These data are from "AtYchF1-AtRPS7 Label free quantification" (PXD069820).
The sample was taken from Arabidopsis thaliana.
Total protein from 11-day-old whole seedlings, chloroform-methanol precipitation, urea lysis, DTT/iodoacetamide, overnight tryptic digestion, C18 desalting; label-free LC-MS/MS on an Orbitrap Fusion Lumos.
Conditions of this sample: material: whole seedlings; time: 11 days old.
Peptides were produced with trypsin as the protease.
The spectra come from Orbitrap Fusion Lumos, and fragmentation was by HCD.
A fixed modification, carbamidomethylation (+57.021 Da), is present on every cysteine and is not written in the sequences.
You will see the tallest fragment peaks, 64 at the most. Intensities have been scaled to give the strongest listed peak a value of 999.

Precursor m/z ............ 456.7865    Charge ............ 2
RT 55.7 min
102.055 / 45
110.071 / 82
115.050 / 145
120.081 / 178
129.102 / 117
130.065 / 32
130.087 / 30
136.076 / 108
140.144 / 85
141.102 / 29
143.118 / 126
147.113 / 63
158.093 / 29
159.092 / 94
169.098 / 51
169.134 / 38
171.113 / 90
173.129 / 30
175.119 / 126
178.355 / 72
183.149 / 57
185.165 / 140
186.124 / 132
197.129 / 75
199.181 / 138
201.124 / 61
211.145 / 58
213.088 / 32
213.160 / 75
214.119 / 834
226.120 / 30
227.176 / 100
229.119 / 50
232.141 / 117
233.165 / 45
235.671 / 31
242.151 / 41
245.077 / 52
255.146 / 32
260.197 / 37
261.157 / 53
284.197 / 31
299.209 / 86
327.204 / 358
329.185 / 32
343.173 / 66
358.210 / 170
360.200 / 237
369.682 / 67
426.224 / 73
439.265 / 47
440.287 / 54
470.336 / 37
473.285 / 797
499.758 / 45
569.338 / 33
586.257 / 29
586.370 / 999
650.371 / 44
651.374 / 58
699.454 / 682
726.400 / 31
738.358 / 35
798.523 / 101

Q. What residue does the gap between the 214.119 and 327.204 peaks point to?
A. The spacing of 113.085 matches leucine or isoleucine (L/I), whose residue mass is 113.084.

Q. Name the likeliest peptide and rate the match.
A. [Carbamyl]-AVILLQGR (0.90)

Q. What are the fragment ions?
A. 115.050 is b1, 158.093 is y1-NH3, 175.119 is y1, 185.165 is int(VI-CO), 186.124 is a2, 199.181 is int(IL-CO), 213.160 is int(VI), 214.119 is b2, 227.176 is int(IL), 232.141 is y2, 242.151 is int(LQ), 299.209 is a3, 327.204 is b3, 343.173 is y3-NH3, 360.200 is y3, 440.287 is b4, 473.285 is y4, 569.338 is y5-NH3, 586.370 is y5, 699.454 is y6, 798.523 is y7

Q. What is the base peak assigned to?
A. Peak m/z 586.370 -> y5: the last 5 residues (LLQGR), charge 1+.

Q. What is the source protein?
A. Large ribosomal subunit protein eL27z (RPL27A, Q9SKX8), residues 10 to 17; number of other genes with the same peptide: 4.